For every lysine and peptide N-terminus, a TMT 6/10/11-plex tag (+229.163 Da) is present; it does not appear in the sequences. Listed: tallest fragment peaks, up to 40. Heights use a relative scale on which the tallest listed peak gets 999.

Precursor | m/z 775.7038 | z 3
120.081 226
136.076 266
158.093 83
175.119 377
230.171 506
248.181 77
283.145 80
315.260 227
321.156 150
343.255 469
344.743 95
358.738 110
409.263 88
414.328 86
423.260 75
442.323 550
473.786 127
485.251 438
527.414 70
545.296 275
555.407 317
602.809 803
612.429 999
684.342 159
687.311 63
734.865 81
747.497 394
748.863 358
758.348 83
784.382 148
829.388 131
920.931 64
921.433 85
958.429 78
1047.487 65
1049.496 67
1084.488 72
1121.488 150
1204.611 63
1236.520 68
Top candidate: KEEEDDYEAASDFYR - confident, 99%
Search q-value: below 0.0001; Protein: Ribosomal protein S6 kinase delta-1 (RPS6KC1, Q96S38); Organism: Homo sapiens; Order taken from the database: K1-E2, E4-D5, S11-D12, F13-Y14
Fragment ions: 120.081 (imm F), 136.076 (imm Y), 158.093 (y1-NH3), 175.119 (y1), 230.171 (cleaved tag), 321.156 (y2-NH3), 358.738 (b2++), 423.260 (b3++), 485.251 (y3), 545.296 (b5++), 602.809 (b6++), 684.342 (b7++), 687.311 (y5), 748.863 (b8++), 758.348 (y6), 784.382 (b9++), 829.388 (y7), 920.931 (b12++), 921.433 (b12++ isotope), 958.429 (y8), 1121.488 (y9), 1204.611 (b6), 1236.520 (y10)

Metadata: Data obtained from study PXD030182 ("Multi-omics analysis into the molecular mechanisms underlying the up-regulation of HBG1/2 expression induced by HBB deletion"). Derived from Homo sapiens. Recorded for this sample: strain: HUDEP2; material: cells; mixed conditions: wild type and HBB knockout. The peptides result from digestion with trypsin. Acquisition details: instrument LTQ Orbitrap, fragmentation HCD.